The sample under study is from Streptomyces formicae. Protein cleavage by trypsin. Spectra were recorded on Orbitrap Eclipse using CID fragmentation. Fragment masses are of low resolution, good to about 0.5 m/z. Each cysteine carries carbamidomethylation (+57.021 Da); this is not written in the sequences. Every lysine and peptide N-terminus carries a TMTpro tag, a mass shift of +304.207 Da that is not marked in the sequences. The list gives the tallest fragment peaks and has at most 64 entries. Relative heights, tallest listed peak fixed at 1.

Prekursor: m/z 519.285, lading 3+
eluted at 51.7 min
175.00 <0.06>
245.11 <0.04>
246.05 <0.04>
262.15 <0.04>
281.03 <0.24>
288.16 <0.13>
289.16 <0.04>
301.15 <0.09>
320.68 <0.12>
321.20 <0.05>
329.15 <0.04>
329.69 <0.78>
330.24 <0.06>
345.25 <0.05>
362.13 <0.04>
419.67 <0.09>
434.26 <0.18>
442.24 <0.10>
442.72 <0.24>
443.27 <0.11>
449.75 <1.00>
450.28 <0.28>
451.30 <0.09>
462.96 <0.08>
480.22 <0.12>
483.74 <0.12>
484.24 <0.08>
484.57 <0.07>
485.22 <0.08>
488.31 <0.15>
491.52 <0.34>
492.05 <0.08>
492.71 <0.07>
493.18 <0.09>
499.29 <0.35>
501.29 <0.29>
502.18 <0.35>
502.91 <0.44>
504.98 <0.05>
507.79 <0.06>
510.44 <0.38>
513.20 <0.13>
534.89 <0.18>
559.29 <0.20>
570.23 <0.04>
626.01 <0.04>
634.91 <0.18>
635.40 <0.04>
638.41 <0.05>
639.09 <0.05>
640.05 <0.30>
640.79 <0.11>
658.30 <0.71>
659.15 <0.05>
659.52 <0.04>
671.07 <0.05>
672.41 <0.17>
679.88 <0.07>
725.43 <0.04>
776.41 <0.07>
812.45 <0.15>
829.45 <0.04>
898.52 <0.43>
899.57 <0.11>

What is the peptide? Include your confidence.
HTDPELAAELR 0.99

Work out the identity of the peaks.
| m/z | ion |
|---|---|
| 288.16 | y2 |
| 329.69 | b3(2+) |
| 442.24 | b1 |
| 442.72 | b5(2+) |
| 449.75 | y8(2+) |
| 488.31 | y4 |
| 499.29 | b6(2+) |
| 534.89 | b7(2+) |
| 559.29 | y5 |
| 570.23 | b8(2+) |
| 634.91 | b9(2+) |
| 658.30 | b3 |
| 659.15 | b3+i |
| 672.41 | y6 |
| 898.52 | y8 |
| 899.57 | y8+i |

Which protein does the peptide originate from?
Putative helicase protein (KY5_3109c, A0A291Q9F3), residues 437 to 447 (not unique: other genes encoding it, 1).

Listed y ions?
y2, y4, y5, y6 and y8.